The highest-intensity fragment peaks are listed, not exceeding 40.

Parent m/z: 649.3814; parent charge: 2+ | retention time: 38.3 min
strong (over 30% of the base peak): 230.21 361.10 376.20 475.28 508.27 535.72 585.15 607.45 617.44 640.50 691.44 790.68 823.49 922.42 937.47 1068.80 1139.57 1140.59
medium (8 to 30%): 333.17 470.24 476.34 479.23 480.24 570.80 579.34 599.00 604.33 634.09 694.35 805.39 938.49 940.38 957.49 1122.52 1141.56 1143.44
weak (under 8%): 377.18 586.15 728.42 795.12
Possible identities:
  (tmt)-MFVSEVK(tmt) (prob. 99%)
Mods: a TMT 6/10/11-plex tag on the N-terminus and a TMT 6/10/11-plex tag on K7; Error: -2.7 ppm; Matched intensity: 56%; Bonds covered: 6 of 6; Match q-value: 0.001; Source protein: CCR4-NOT transcription complex subunit 6-like (CNOT6L, Q96LI5); Precursor neutral mass: 1296.748 Da; Termini: one end was not made by the enzyme
Peak assignments: a1 at 333.17; b1 at 361.10; y1 at 376.20; y1 M+1 at 377.18; y2 at 475.28; y2 M+1 at 476.34; a2 at 480.24; b2 at 508.27; a3 at 579.34; y3 at 604.33; b3 at 607.45; parent-H2O^2+ at 640.50; y4 at 691.44; b4 at 694.35; b5-H2O at 805.39; b5 at 823.49; b6 at 922.42; y6 at 937.47; y6 M+1 at 938.49

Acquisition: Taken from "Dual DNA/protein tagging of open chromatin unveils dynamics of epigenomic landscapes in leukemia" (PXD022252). The analysed material came from Homo sapiens. Conditions of this sample: material: nuclear lysate; extract: streptavidin enrichment of biotin-tagged chromatin proteins. Enzyme: trypsin. Run on LTQ Orbitrap, fragmented with CID. MS2 resolution: low (0.5 m/z tolerance).